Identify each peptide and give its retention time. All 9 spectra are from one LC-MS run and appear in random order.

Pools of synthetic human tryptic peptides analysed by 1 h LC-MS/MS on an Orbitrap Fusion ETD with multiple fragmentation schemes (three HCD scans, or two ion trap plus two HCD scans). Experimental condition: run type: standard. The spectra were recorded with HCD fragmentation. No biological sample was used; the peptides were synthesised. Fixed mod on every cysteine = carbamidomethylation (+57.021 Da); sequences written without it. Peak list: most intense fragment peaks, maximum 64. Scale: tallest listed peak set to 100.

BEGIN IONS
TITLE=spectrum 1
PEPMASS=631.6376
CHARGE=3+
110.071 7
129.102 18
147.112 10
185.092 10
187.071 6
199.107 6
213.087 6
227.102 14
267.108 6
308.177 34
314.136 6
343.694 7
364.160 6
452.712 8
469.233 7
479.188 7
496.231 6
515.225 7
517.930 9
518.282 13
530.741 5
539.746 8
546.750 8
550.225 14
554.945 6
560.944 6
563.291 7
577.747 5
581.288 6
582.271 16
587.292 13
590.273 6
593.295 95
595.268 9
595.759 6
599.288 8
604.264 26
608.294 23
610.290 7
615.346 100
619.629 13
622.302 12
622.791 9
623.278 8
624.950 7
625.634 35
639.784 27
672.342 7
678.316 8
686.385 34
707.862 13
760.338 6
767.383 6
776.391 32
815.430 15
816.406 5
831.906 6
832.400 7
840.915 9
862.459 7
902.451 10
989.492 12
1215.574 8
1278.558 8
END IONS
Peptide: DPEHAKPESSEAPSGNLK
Match confidence: 0.99
Peak identities: 110.071 (immonium H) | 129.102 (y1-H2O) | 147.112 (y1) | 185.092 (a2) | 199.107 (int(PE-CO)) | 213.087 (b2) | 227.102 (int(PE)) | 267.108 (int(EH)) | 308.177 (y6 2+) | 314.136 (a3) | 343.694 (y7 2+) | 364.160 (int(PEH)) | 452.712 (b8 2+) | 479.188 (b4) | 496.231 (b9 2+) | 517.930 (y15 3+) | 530.741 (b10-H2O 2+) | 539.746 (b10 2+) | 550.225 (b5) | 560.944 (y16 3+) | 563.291 (int(PEHAK)) | 593.295 (y17 3+) | 595.759 (b11-NH3 2+) | 599.288 (y12-H2O 2+) | 604.264 (b11 2+) | 608.294 (y12 2+) | 615.346 (y6) | 625.634 (prec-H2O 3+) | 639.784 (b12 2+) | 672.342 (y13 2+) | 678.316 (b6) | 686.385 (y7) | 707.862 (y14 2+) | 760.338 (b15 2+) | 767.383 (y15-H2O 2+) | 776.391 (y15 2+) | 815.430 (y8) | 831.906 (y16-H2O 2+) | 832.400 (y16-NH3 2+) | 840.915 (y16 2+) | 902.451 (y9) | 989.492 (y10) | 1215.574 (y12) | 1278.558 (b12)
Elution time: 16.4 minutes

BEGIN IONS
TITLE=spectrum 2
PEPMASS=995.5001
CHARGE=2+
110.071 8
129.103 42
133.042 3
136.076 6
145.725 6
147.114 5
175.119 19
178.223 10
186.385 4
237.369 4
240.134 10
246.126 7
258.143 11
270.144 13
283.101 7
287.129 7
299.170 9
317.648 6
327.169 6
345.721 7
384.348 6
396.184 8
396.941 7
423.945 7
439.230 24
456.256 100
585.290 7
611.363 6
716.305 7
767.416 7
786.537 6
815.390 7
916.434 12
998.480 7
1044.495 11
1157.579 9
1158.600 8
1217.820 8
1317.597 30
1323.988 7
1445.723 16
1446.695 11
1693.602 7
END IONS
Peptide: SSIGSIKCLQTTEEPPSR
Match confidence: 0.99
Peak identities: 133.042 (immonium C(cam)) | 175.119 (y1) | 240.134 (int(SIG-H2O)) | 258.143 (int(SIG)) | 270.144 (b3-H2O) | 327.169 (b4-H2O) | 439.230 (y4-NH3) | 456.256 (y4) | 815.390 (y7) | 916.434 (y8) | 1044.495 (y9) | 1157.579 (y10)
Elution time: 29.2 minutes

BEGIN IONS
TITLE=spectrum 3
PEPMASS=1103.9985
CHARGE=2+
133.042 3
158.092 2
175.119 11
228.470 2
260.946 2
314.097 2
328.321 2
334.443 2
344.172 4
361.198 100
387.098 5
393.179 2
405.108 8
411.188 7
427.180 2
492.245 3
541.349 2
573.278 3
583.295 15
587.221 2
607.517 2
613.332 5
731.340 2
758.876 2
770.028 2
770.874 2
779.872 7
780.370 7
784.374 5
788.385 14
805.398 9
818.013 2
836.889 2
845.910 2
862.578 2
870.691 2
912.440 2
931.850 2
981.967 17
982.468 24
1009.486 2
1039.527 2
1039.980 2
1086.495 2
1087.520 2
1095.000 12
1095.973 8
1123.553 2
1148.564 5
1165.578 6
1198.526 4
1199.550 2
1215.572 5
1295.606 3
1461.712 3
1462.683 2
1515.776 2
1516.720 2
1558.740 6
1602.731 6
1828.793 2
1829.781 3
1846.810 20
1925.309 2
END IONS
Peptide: EDCLNPPSEPRQPNPDWR
Match confidence: 0.98
Peak identities: 133.042 (immonium C(cam)) | 158.092 (y1-NH3) | 175.119 (y1) | 344.172 (y2-NH3) | 361.198 (y2) | 387.098 (b3-H2O) | 405.108 (b3) | 411.188 (int(PPSE)) | 573.278 (y4) | 583.295 (y9 2+) | 779.872 (y13-NH3 2+) | 780.370 (y13-NH3 2+ isotope) | 784.374 (y6) | 788.385 (y13 2+) | 836.889 (y14-NH3 2+) | 912.440 (y7) | 981.967 (y16 2+) | 982.468 (y16 2+ isotope) | 1095.000 (prec-H2O 2+) | 1148.564 (y9-NH3) | 1165.578 (y9) | 1558.740 (y13-NH3) | 1828.793 (b16-H2O) | 1829.781 (b16-NH3) | 1846.810 (b16)
Elution time: 29.1 minutes

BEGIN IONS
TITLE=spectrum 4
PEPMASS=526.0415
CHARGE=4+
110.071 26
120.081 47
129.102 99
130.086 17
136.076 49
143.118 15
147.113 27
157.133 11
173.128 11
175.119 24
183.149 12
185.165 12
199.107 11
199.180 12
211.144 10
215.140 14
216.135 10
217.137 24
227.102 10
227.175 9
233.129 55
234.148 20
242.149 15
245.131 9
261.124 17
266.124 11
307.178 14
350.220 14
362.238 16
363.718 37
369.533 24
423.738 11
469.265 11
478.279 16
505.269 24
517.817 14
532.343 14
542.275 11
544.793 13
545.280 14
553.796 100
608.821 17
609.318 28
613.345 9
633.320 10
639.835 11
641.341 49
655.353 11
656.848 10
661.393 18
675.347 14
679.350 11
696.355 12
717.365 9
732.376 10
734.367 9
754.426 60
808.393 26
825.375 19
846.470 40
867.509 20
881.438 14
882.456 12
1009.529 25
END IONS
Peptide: LVHQYLLQPYGQEGLKSK
Match confidence: 0.99
Peak identities: 110.071 (immonium H) | 129.102 (y1-H2O) | 130.086 (y1-NH3) | 136.076 (immonium Y) | 147.113 (y1) | 185.165 (a2) | 199.180 (int(LL-CO)) | 216.135 (y2-H2O) | 227.175 (int(LL)) | 233.129 (int(PY-CO)) | 234.148 (y2) | 242.149 (int(LQ)) | 261.124 (int(PY)) | 266.124 (int(HQ)) | 350.220 (b3) | 362.238 (y3) | 369.533 (y10 3+) | 423.738 (y8 2+) | 478.279 (b4) | 505.269 (y9 2+) | 532.343 (y5) | 542.275 (int(HQYL)) | 544.793 (y10-H2O 2+) | 545.280 (y10-NH3 2+) | 553.796 (y10 2+) | 608.821 (y11-H2O 2+) | 609.318 (y11-NH3 2+) | 613.345 (a5) | 641.341 (b5) | 656.848 (b11 2+) | 661.393 (y6) | 754.426 (b6) | 846.470 (y8) | 867.509 (b7) | 1009.529 (y9)
Elution time: 32.3 minutes

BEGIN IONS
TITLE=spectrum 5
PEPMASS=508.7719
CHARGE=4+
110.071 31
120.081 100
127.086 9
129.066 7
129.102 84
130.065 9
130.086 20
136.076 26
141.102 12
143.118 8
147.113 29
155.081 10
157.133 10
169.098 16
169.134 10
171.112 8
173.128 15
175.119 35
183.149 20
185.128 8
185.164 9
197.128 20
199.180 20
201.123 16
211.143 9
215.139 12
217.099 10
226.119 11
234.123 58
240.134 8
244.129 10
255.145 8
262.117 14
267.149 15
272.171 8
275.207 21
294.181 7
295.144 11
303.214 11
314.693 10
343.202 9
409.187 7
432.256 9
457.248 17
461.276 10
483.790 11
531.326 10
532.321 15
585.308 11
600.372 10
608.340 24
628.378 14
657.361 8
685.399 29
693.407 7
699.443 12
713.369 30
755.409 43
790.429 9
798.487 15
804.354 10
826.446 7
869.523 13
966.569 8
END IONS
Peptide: ELQQHEGFPPALGPVEKR
Match confidence: 0.99
Peak identities: 110.071 (immonium H) | 120.081 (immonium F) | 175.119 (y1) | 215.139 (a2) | 303.214 (y2) | 314.693 (y5 2+) | 343.202 (y6 2+) | 432.256 (y3) | 483.790 (y9 2+) | 531.326 (y4) | 532.321 (y10 2+) | 628.378 (y5) | 685.399 (y6) | 798.487 (y7) | 869.523 (y8) | 966.569 (y9)
Elution time: 33.5 minutes

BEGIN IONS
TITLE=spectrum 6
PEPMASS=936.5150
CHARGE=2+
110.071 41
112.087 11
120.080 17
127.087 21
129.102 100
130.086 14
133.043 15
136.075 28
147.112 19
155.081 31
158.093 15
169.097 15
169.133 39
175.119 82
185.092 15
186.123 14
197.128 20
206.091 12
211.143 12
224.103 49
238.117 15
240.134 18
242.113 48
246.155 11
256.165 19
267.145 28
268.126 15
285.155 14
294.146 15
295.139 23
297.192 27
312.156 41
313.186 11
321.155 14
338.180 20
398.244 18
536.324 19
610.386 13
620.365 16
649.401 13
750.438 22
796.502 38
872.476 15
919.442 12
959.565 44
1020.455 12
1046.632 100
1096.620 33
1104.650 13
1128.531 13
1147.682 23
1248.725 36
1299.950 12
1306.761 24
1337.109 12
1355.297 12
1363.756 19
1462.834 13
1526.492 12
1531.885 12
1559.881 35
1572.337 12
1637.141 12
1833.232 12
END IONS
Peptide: GPSAPVDTTPAKTIVVYR
Match confidence: 0.99
Peak identities: 112.087 (immonium R-NH3) | 127.087 (a2) | 136.075 (immonium Y) | 155.081 (b2) | 158.093 (y1-NH3) | 169.097 (int(AP)) | 169.133 (int(PV-CO)) | 175.119 (y1) | 185.092 (int(PS)) | 197.128 (int(PV)) | 224.103 (b3-H2O) | 242.113 (b3) | 295.139 (b4-H2O) | 297.192 (int(PAK)) | 312.156 (int(PVD)) | 321.155 (y2-NH3) | 338.180 (y2) | 649.401 (y5) | 1046.632 (y9) | 1147.682 (y10) | 1248.725 (y11) | 1363.756 (y12) | 1462.834 (y13) | 1559.881 (y14)
Elution time: 32.9 minutes

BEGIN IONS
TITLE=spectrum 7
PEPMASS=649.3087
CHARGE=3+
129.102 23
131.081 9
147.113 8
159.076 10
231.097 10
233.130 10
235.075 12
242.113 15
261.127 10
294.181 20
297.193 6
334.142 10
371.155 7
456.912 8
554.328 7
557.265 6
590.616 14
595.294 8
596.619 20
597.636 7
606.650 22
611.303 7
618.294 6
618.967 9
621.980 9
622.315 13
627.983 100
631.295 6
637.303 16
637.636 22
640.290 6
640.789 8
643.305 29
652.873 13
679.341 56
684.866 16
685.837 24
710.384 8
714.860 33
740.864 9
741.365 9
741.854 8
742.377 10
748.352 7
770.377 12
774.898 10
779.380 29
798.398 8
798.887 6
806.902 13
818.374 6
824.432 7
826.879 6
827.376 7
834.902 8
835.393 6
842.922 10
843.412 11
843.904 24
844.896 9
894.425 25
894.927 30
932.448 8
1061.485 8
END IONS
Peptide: GTTEEAPAKESPHTSEFK
Match confidence: 0.98
Peak identities: 129.102 (y1-H2O) | 131.081 (a2) | 147.113 (y1) | 159.076 (b2) | 242.113 (b3-H2O) | 294.181 (y2) | 297.193 (int(PAK)) | 371.155 (b4-H2O) | 595.294 (y10 2+) | 596.619 (y16 3+) | 611.303 (y5) | 643.305 (prec-H2O 3+) | 679.341 (y12 2+) | 714.860 (y13 2+) | 770.377 (y14-H2O 2+) | 779.380 (y14 2+) | 826.879 (b16 2+) | 827.376 (b16 2+ isotope) | 834.902 (y15-H2O 2+) | 835.393 (y15-NH3 2+) | 843.904 (y15 2+) | 894.425 (y16 2+) | 894.927 (y16 2+ isotope) | 932.448 (y8) | 1061.485 (y9)
Elution time: 17.2 minutes

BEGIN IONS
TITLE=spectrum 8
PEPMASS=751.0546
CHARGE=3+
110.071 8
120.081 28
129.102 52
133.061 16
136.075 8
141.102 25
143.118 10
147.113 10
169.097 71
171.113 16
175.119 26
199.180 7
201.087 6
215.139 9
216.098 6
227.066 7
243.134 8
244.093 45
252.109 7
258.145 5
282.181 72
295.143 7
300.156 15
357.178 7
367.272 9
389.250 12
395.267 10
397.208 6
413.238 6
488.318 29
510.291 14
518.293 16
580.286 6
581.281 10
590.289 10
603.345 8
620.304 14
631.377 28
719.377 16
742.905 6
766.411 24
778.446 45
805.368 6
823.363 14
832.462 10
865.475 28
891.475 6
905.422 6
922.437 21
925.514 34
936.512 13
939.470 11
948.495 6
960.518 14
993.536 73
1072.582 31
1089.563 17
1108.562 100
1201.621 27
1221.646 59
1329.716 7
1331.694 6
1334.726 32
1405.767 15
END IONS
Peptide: DQINHTNVKEFFFLELTR
Match confidence: 0.99
Peak identities: 110.071 (immonium H) | 120.081 (immonium F) | 175.119 (y1) | 216.098 (a2) | 227.066 (b2-NH3) | 244.093 (b2) | 357.178 (b3) | 389.250 (y3) | 518.293 (y4) | 581.281 (b10-H2O 2+) | 590.289 (b10 2+) | 631.377 (y5) | 778.446 (y6) | 823.363 (b7) | 922.437 (b8) | 925.514 (y7) | 1072.582 (y8) | 1201.621 (y9) | 1329.716 (y10)
Elution time: 50.2 minutes

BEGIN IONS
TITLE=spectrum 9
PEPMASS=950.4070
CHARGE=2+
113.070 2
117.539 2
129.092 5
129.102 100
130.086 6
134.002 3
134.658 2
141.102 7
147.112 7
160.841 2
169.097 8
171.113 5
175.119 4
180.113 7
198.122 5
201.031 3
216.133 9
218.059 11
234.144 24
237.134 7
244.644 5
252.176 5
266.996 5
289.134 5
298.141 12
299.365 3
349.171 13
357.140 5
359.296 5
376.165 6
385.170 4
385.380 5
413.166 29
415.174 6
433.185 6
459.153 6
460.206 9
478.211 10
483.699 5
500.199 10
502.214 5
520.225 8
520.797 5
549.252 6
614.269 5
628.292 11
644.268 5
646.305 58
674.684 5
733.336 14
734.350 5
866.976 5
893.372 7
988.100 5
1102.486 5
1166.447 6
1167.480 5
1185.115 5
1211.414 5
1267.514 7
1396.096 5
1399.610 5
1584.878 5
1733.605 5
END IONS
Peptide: GCKSSITGSECSPAEDSK
Match confidence: 0.99
Peak identities: 129.102 (y1-H2O) | 130.086 (y1-NH3) | 141.102 (int(PA-CO)) | 147.112 (y1) | 169.097 (int(PA)) | 216.133 (y2-H2O) | 218.059 (b2) | 234.144 (y2) | 289.134 (int(CK)) | 298.141 (int(PAE)) | 349.171 (y3) | 376.165 (int(CKS)) | 385.170 (int(SPAE)) | 413.166 (int(PAED)) | 415.174 (b4-H2O) | 433.185 (b4) | 460.206 (y4-H2O) | 478.211 (y4) | 500.199 (int(PAEDS)) | 502.214 (b5-H2O) | 520.225 (b5) | 549.252 (y5) | 628.292 (y6-H2O) | 646.305 (y6) | 733.336 (y7) | 734.350 (b7) | 893.372 (y8) | 1166.447 (y11) | 1167.480 (b11) | 1267.514 (y12)
Elution time: 15.9 minutes